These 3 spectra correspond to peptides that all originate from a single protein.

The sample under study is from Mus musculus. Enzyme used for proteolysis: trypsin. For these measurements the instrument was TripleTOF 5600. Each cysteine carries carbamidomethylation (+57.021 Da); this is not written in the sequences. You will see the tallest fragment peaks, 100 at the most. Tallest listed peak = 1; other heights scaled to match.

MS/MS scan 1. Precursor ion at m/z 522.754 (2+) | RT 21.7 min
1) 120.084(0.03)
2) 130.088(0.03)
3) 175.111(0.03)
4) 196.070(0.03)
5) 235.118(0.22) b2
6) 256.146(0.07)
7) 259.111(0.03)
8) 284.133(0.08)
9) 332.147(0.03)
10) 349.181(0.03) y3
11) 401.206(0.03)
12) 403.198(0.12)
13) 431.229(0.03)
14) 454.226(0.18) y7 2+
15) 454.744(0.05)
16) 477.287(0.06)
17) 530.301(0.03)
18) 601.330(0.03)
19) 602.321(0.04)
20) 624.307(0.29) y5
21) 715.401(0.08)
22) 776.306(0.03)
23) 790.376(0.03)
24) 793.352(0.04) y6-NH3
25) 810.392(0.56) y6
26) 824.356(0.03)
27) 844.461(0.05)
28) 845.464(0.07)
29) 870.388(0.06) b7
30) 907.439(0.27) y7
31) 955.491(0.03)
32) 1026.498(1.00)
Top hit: HPWFQSSR (high)

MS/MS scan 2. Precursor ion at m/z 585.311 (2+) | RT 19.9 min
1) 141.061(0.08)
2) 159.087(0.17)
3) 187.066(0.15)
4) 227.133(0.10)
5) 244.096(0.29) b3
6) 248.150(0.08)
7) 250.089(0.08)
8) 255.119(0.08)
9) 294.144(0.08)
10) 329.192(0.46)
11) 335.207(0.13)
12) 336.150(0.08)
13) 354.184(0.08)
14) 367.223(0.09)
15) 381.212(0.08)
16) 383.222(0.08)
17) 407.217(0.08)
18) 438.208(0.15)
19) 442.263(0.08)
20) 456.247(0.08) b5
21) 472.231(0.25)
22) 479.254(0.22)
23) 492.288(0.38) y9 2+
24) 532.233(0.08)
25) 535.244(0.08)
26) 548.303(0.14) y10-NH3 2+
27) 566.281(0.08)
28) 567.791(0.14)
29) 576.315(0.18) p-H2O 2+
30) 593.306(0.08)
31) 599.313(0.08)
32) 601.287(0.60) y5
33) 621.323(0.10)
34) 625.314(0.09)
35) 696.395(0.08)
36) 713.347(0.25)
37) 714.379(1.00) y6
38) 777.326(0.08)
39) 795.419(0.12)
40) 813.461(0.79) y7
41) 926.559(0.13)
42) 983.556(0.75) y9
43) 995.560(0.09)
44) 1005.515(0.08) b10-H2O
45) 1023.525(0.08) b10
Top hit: GEGLVLEHSTK (high)

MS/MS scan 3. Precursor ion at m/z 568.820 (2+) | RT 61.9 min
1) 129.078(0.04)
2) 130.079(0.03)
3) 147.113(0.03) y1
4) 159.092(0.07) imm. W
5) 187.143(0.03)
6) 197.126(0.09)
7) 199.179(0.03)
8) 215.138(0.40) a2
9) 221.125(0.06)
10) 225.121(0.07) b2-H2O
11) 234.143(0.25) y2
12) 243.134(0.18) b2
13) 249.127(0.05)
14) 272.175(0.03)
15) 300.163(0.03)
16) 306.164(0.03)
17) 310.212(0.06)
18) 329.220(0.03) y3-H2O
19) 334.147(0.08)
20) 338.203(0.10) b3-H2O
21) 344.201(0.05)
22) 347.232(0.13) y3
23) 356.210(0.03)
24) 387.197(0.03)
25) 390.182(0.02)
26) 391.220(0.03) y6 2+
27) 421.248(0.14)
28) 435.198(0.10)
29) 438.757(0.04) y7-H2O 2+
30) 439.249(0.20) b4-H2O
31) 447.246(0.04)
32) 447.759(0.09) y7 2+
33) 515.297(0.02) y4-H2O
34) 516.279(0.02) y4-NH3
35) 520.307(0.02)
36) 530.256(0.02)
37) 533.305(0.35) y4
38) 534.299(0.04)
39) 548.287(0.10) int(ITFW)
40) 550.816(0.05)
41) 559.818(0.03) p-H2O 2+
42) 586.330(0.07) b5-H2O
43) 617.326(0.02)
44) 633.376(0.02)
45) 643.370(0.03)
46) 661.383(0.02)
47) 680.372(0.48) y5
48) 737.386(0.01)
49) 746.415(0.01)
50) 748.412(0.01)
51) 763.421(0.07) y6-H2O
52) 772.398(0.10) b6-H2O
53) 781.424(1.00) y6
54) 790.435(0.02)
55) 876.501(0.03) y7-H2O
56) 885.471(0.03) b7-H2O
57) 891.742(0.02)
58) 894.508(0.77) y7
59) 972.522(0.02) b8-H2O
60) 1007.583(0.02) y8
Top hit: EIITFWLSK (high)

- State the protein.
  Amino acid transporter heavy chain SLC3A1 (Slc3a1, Q91WV7).

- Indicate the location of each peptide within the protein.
  HPWFQSSR (219-226), EIITFWLSK (297-305), GEGLVLEHSTK (643-653).

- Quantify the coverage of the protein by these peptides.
  In residues: 28 of 685, or 4%.